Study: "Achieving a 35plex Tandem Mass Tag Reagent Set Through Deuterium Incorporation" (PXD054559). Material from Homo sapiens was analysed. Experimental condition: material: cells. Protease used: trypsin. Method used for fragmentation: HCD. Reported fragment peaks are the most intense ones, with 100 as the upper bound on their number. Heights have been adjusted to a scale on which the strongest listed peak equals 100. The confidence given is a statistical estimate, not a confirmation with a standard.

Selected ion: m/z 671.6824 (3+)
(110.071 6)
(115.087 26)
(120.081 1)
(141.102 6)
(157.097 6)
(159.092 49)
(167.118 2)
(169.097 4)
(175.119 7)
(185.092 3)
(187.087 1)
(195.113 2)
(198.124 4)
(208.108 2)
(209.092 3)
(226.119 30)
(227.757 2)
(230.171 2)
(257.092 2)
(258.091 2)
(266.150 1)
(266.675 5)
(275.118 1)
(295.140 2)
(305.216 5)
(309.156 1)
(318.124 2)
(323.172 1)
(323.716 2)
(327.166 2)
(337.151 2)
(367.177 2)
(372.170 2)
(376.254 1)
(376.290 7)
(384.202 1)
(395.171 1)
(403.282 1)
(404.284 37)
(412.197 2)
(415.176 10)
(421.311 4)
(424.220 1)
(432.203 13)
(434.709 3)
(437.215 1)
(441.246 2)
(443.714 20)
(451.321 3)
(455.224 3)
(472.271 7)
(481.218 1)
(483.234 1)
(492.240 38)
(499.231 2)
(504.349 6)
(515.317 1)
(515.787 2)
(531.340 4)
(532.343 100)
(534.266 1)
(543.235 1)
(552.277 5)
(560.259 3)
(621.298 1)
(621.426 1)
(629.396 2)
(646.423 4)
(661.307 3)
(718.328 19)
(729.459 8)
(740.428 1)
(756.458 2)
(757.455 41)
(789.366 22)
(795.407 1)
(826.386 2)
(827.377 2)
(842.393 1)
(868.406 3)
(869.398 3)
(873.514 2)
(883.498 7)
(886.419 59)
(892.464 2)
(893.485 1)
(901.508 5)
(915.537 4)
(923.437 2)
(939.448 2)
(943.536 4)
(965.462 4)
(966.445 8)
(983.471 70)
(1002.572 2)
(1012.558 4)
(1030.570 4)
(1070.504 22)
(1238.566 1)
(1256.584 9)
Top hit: [TMTpro]-VQPQWSPPAGTQPC[Carbamidomethyl]R
How sure: firm
Modifications: a TMTpro tag on the N-terminus and carbamidomethylation on C14; Molecular formula: C82[13C]7H138N24[15N]2O25S; Precursor mass error: +1.5 ppm; Matched intensity: 84%; Bond coverage: 13 of 14; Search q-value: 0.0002; From protein: Cysteine--tRNA ligase, cytoplasmic (CARS1, P49589); Species: Homo sapiens; Order taken from the database: P13-C14
Fragment ions:
m/z 532.34: b2
m/z 983.47: y9
m/z 886.42: y8
m/z 159.09: immonium W
m/z 757.46: b4
m/z 492.24: y9²⁺
m/z 404.28: b1
m/z 226.12: internal QP
m/z 1070.50: y10
m/z 789.37: y7
m/z 443.71: y8²⁺
m/z 718.33: y6
m/z 432.20: y3
m/z 415.18: y3-NH3
m/z 1256.58: y11
m/z 729.46: a4
m/z 966.45: y9-NH3
m/z 175.12: y1
m/z 376.29: a1
m/z 504.35: a2
m/z 141.10: internal PA-CO
m/z 157.10: internal SP-CO
m/z 305.22: tag ion
m/z 552.28: internal PPAGTQ
m/z 1030.57: b6
m/z 965.46: y9-H2O
m/z 915.54: a5
m/z 198.12: internal QP-CO
m/z 943.54: b5
m/z 169.10: internal PA
m/z 1012.56: b6-H2O
m/z 455.22: internal PAGTQ
m/z 661.31: y5
m/z 869.40: y8-NH3
m/z 868.41: y8-H2O
m/z 560.26: y4
m/z 434.71: y8-H2O²⁺
m/z 185.09: internal SP
m/z 195.11: internal PP
m/z 258.09: internal PC[Carbamidomethyl]
m/z 1002.57: a6
m/z 629.40: b3
m/z 412.20: internal PQW
m/z 499.23: internal PQWS
m/z 318.12: y2-NH3
m/z 167.12: internal PP-CO
m/z 327.17: internal TQP
m/z 323.17: internal PPAG
m/z 740.43: b4-NH3
m/z 266.15: internal PPA
m/z 483.23: y9-H2O²⁺
m/z 515.32: b2-NH3
m/z 543.24: y4-NH3
m/z 1238.57: y11-H2O
m/z 424.22: internal PPAGT
m/z 309.16: internal TQP-H2O